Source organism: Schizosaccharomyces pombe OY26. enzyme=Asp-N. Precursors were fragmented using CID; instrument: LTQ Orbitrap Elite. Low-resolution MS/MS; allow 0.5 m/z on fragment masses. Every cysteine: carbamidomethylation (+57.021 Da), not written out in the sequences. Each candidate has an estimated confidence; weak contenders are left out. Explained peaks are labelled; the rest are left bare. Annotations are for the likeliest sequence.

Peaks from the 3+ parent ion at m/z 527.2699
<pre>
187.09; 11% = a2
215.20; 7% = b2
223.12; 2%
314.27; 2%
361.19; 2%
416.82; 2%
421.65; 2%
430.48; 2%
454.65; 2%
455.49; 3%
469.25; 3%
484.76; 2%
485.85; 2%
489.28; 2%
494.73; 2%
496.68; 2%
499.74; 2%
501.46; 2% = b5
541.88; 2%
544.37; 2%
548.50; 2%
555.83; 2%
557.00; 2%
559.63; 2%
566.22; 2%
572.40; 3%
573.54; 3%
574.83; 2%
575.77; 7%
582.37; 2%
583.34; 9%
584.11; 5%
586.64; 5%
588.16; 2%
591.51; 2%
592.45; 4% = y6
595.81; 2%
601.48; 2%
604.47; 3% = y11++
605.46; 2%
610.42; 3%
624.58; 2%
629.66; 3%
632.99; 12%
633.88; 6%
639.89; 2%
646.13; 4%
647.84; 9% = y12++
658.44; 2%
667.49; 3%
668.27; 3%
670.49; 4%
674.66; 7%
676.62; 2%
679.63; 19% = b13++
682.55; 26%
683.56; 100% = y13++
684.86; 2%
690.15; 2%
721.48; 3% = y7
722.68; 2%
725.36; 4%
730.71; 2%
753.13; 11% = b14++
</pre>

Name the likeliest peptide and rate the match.
DVASKQTEEAKAVFG
Reliability: 0.99

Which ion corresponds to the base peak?
mz=683.56; ion=y13++; description=the last 13 residues (ASKQTEEAKAVFG), charge 2+

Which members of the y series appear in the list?
y6, y7, y11, y12 and y13.